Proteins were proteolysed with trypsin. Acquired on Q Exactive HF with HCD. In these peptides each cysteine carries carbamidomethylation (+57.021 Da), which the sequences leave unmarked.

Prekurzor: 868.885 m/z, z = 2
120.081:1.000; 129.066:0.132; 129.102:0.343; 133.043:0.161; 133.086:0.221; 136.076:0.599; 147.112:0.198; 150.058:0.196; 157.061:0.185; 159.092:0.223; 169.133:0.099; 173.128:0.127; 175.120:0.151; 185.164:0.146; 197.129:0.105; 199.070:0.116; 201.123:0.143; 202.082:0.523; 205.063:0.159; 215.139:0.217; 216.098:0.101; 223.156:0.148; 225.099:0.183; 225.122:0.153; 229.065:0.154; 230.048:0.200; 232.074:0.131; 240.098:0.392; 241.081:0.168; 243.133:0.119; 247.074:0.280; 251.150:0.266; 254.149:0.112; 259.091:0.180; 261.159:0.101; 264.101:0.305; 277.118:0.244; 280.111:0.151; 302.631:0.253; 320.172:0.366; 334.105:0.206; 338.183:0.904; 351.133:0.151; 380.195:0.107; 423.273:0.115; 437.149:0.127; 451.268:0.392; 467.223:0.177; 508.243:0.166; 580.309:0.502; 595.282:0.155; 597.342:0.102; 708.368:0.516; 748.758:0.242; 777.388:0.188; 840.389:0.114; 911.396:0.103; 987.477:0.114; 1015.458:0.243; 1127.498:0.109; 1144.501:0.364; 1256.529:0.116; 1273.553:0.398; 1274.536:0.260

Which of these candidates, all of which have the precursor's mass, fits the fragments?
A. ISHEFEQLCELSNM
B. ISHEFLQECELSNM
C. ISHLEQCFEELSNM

C, which is ISHLEQCFEELSNM. The matched b and y ions number 8 for A, 8 for B and 11 for C.

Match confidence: 0.99
Fragment assignments: 120.081 imm(F), 133.043 imm(C(cam)), 150.058 y1+, 173.128 a2+, 201.123 b2+, 202.082 SN internal, 215.139 LE-CO internal, 223.156 HL-CO internal, 225.099 SH internal, 225.122 LE-H2O internal, 241.081 EE-H2O internal, 243.133 LE internal, 247.074 y2-NH3+, 251.150 HL internal, 259.091 EE internal, 264.101 y2+, 277.118 FE internal, 320.172 b3-H2O+, 334.105 y3-NH3+, 338.183 b3+, 351.133 y3+, 380.195 HLE internal, 423.273 a4+, 437.149 CFE internal, 451.268 b4+, 467.223 SHLE internal, 580.309 b5+, 708.368 b6+, 987.477 a8+, 1015.458 b8+, 1144.501 b9+, 1256.529 b10-NH3+, 1273.553 b10+